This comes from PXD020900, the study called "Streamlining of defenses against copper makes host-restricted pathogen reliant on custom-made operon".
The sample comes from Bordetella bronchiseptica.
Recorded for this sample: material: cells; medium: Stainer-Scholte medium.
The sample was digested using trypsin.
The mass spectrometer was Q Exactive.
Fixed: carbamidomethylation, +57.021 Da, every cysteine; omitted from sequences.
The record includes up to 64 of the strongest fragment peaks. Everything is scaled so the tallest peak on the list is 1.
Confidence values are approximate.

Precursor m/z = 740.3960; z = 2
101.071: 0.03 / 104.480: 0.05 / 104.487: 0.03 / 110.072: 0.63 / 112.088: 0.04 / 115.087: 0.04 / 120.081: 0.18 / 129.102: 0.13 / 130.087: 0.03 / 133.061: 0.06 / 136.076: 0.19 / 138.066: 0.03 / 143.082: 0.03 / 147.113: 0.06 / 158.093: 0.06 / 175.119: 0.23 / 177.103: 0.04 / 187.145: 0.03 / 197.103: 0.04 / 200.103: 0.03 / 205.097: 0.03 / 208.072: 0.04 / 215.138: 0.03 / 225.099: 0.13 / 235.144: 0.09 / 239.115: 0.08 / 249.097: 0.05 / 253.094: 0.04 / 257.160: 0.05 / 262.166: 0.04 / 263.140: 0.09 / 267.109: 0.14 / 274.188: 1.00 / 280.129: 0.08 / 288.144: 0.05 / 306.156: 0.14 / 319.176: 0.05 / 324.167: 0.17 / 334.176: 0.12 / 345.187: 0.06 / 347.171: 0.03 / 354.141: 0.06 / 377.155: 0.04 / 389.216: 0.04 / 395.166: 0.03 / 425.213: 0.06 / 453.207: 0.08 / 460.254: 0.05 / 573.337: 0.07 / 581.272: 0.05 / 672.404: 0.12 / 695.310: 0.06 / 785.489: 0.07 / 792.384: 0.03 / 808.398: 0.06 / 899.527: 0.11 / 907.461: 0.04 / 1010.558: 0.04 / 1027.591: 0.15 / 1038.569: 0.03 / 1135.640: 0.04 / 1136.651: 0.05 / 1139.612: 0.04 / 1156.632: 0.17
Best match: VSHEQNLVLADVR (prob. 99%)
Modified residues: none; Explained intensity: 69%; Bonds covered: 10 of 12; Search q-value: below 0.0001; Protein: Nitrite/sulfite reductase, 4Fe-4S iron-sulfur cluster-binding domain protein (L490_0144, A0ABR4RL92); Location: 373-385; Neutral mass: 1478.777 Da
Marked peaks: y1 at 175.119 | y2 at 274.188 | y3 at 389.216 | y4 at 460.254 | y5 at 573.337 | y6 at 672.404 | y7 at 785.489 | y8 at 899.527 | y9 at 1027.591 | y10 at 1156.632 | b3 at 324.167 | b4 at 453.207 | b5 at 581.272 | b6 at 695.310 | b7 at 808.398 | b8 at 907.461 | y1-NH3 at 158.093 | y2-NH3 at 257.160 | y9-NH3 at 1010.558 | y10-NH3 at 1139.612 | b3-H2O at 306.156 | a4 at 425.213 | int. SH-CO at 197.103 | int. SH at 225.099 | int. HE-CO at 239.115 | int. HE-H2O at 249.097 | int. HE at 267.109 | int. SHE at 354.141 | int. HEQ-H2O at 377.155 | int. HEQ at 395.166 | imm. Q at 101.071 | imm. H at 110.072 | imm. R-NH3 at 112.088